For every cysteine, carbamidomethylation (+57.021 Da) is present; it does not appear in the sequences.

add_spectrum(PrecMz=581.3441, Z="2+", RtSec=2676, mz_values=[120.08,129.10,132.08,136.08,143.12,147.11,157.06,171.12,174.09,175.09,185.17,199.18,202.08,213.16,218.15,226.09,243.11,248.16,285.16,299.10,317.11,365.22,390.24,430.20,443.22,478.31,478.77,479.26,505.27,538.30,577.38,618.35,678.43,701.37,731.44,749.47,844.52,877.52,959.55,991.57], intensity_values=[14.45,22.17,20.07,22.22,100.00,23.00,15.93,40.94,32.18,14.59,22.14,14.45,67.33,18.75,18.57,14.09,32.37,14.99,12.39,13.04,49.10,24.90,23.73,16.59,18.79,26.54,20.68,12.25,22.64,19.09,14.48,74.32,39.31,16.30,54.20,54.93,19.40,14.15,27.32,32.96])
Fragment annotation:
* 147.11 = y1 +K
* 218.15 = y2 +A
* 365.22 = y3 +F
* 478.31 = y4 +L
* 577.38 = y5 +V
* 678.43 = y6 +T
* 749.47 = y7 +A
* 877.52 = y8 +Q
* 991.57 = y9 +N
* 171.12 = b2 +AV
* 285.16 = b3 +N
* 129.10 = y1-H2O
* 143.12 = a2
* 185.17 = VL-CO internal
* 213.16 = VL internal
* 243.11 = NQ internal
* 120.08 = imm F
Shortlist:
1) AVNQATVLFAK, probability 99%
PTMs: none
Monoisotopic mass: 1160.6554 Da
Share of listed intensity explained: 46%
Backbone bonds with an ion: 9 of 10
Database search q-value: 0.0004
Protein match: Fructose-specific PTS transporter subunit EIIC (RAK27_05935, A0AAW9K4L0)
Observed mass: 1160.674 Da
Residues the ladder does not order: A1-V2

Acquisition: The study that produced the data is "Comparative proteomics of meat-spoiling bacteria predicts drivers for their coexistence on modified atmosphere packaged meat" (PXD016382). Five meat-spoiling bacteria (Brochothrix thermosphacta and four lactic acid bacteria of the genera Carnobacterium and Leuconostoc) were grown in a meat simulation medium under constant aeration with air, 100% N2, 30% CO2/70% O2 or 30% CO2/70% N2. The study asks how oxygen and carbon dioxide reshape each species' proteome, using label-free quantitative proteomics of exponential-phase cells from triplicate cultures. Sample conditions: material: bacterial cells; medium: meat simulation medium; time: exponential growth phase. Protein digestion was performed with trypsin. MS instrument: Q Exactive HF-X | fragmentation: HCD.